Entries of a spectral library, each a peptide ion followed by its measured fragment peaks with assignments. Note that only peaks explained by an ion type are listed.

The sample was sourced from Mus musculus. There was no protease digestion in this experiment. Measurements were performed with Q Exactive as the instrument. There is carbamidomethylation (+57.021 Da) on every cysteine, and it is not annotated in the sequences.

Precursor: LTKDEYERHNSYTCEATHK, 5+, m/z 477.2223
102.056|16 = E immonium
110.072|22 = H immonium
129.103|100 = y1-H2O
130.086|8 = y1-NH3
133.043|10 = C(cam) immonium
136.076|31 = Y immonium
147.113|7 = y1
187.145|7 = a2
284.171|5 = y2
385.218|7 = y3
456.253|12 = y4
585.300|8 = y5
745.324|9 = y6
846.368|6 = y7
1373.631|8 = b11
2039.835|9 = y16
ID confidence: 0.99

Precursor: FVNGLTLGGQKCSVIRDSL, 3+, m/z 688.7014
120.081|74 = F immonium
171.113|3 = int(GL)
172.072|6 = int(NG)
187.144|4 = int(LT-CO)
201.123|3 = y2-H2O
215.139|4 = int(LT)
219.149|63 = a2
247.144|16 = b2
285.156|7 = int(NGL)
386.203|4 = int(NGLT)
490.260|6 = y4
603.348|6 = y5
789.445|9 = y7
949.476|14 = y8
1077.568|11 = y9
1262.655|7 = y11
1319.670|38 = y12
1432.746|20 = y13
1533.801|42 = y14
1556.809|8 = b15-H2O
1646.888|11 = y15
1686.874|5 = y16-NH3
1703.911|34 = y16
1800.926|26 = y17-NH3
1817.955|100 = y17
1917.018|9 = y18
ID confidence: 0.99

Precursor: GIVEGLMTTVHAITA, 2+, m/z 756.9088
102.055|36 = E immonium
110.071|92 = H immonium
143.118|87 = a2
171.113|100 = b2
173.092|19 = y2-H2O
191.102|76 = y2
270.181|60 = b3
286.139|38 = int(VEG)
322.187|19 = int(HAI)
512.283|43 = y5
813.444|25 = y8
944.484|33 = y9
1114.586|31 = y11
1209.640|23 = b12
ID confidence: 0.99